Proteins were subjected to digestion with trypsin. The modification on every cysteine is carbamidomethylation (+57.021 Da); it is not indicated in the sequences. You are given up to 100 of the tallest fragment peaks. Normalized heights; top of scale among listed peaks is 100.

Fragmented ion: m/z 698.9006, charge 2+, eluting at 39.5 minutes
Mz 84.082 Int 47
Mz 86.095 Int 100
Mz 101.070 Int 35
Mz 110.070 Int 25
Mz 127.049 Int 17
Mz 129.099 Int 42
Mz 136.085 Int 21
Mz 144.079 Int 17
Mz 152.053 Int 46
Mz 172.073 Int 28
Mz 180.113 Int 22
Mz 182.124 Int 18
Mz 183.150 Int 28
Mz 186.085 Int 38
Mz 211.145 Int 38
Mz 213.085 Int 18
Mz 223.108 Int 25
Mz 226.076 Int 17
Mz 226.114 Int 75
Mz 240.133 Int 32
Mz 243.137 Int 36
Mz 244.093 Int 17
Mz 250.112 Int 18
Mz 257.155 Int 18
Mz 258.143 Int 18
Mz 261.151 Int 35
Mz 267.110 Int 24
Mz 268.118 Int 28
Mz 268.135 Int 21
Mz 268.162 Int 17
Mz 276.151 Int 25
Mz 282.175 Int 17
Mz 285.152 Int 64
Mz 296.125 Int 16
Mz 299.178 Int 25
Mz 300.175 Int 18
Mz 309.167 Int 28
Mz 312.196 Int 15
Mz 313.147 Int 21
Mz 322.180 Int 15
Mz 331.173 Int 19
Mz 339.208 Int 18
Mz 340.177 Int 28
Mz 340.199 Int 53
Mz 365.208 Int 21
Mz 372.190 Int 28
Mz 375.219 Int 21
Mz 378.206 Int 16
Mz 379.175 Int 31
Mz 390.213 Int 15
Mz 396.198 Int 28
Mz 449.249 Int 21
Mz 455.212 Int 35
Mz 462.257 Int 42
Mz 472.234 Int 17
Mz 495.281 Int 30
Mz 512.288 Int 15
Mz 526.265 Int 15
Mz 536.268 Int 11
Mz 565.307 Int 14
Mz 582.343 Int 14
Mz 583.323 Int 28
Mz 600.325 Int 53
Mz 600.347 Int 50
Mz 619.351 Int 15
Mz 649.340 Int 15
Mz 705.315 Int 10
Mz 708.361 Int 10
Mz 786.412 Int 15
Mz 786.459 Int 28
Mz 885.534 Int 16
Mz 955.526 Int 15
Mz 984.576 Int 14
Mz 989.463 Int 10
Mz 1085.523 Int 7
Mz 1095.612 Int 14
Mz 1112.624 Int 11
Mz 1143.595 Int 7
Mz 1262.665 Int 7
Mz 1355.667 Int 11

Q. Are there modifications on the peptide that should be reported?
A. Modifications to report: none.

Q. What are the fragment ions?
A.
mz,ion
261.151,y2+
390.213,y3+
600.325,y5+
786.459,y7+
885.534,y8+
984.576,y9+
1112.624,y10+
172.073,b2+
285.152,b3+
512.288,b5+
372.190,y3-H2O+
582.343,y5-H2O+
583.323,y5-NH3+
1095.612,y10-NH3+
268.135,b3-NH3+
396.198,b4-NH3+
144.079,a2+
257.155,a3+
299.178,int GLQ
84.082,imm(K-NH3)
86.095,imm(L/I)
101.070,imm(Q)

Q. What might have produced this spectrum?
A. NGLQVVSVPLENK
Certainty: confident

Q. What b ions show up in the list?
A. b2, b3 and b5.